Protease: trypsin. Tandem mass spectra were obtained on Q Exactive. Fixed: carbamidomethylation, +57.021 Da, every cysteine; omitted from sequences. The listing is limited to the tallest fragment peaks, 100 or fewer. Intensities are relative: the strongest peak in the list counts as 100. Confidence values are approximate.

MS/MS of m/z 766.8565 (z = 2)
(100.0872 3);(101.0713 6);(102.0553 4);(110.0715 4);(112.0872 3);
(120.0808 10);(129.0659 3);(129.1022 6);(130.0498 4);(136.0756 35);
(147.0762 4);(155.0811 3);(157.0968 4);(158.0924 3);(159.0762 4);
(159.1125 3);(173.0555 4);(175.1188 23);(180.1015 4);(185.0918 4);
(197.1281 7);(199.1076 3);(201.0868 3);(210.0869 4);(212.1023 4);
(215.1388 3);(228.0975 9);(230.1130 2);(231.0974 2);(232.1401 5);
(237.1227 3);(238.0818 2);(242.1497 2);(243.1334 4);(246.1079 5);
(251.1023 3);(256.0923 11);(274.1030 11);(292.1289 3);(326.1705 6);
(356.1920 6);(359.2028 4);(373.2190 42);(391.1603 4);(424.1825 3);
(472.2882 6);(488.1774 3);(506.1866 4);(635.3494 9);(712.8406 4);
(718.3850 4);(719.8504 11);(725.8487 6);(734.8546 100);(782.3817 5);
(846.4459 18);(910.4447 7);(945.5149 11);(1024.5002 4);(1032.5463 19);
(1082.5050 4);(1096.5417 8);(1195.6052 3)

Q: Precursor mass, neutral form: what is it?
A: A neutral mass of 1531.698 Da follows from (m/z − 1.00728) × 2.

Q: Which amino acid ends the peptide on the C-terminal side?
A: That is arginine (R).

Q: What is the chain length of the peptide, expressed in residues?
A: Residue count: 13.

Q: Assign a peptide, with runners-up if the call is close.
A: DGTYSVQM[Oxidation]YVPTR, probability 99%

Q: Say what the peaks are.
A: Q immonium = 101.0713, R-NH3 immonium = 112.0872, Y immonium = 136.0756, y1-NH3 = 158.0924, b2 = 173.0555, y1 = 175.1188, a3 = 246.1079, b3-H2O = 256.0923, b3 = 274.1030, y3-NH3 = 356.1920, y3 = 373.2190, y4 = 472.2882, b5-H2O = 506.1866, y5 = 635.3494, y6-CH4SO = 718.3850, p-CH4SO++ = 734.8546, y6 = 782.3817, y7-CH4SO = 846.4459, y7 = 910.4447, y8-CH4SO = 945.5149, y9-CH4SO = 1032.5463, y9 = 1096.5417, y10-CH4SO = 1195.6052

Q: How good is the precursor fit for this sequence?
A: The error is +0.5 ppm relative to the theoretical m/z of 766.8561.

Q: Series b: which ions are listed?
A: b2 and b3.

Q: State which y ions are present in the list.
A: y1, y3, y4, y5, y6, y7 and y9.